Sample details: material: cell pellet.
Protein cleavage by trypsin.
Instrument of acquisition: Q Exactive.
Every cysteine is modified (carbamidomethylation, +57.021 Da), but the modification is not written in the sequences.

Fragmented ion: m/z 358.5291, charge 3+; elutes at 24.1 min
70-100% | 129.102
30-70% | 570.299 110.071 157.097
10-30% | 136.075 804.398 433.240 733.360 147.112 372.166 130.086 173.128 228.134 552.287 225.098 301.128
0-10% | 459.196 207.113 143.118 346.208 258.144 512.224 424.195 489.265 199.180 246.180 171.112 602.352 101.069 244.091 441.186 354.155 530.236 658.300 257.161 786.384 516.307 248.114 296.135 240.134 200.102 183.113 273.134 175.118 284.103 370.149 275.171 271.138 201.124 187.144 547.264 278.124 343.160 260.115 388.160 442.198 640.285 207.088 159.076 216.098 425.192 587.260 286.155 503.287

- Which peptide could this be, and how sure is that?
  1. LGVAYHSAQK [99%]

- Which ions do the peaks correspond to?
  101.069 is imm. Q, 110.071 is imm. H, 129.102 is y1-H2O, 130.086 is y1-NH3, 136.075 is imm. Y, 143.118 is a2, 147.112 is y1, 157.097 is internal-GV, 159.076 is internal-SA, 171.112 is b2, 200.102 is internal-AQ, 207.088 is internal-HS-H2O, 225.098 is internal-HS, 228.134 is internal-GVA, 257.161 is y2-H2O, 258.144 is y2-NH3, 273.134 is internal-YH-CO, 275.171 is y2, 278.124 is internal-HSA-H2O, 296.135 is internal-HSA, 301.128 is internal-YH, 346.208 is y3, 370.149 is internal-YHS-H2O, 372.166 is internal-AYH, 388.160 is internal-YHS, 424.195 is internal-HSAQ, 433.240 is y4, 459.196 is internal-AYHS, 552.287 is y5-H2O, 570.299 is y5, 733.360 is y6, 786.384 is y7-H2O, 804.398 is y7

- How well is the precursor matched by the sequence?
  A theoretical m/z of 358.5295 puts the error at -1.0 ppm.

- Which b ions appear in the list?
  b2.

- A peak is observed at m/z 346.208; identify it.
  The peak at m/z 346.208 is the ion y3, which here means the last 3 residues (AQK), charge 1+.

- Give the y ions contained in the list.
  y1, y2, y3, y4, y5, y6 and y7.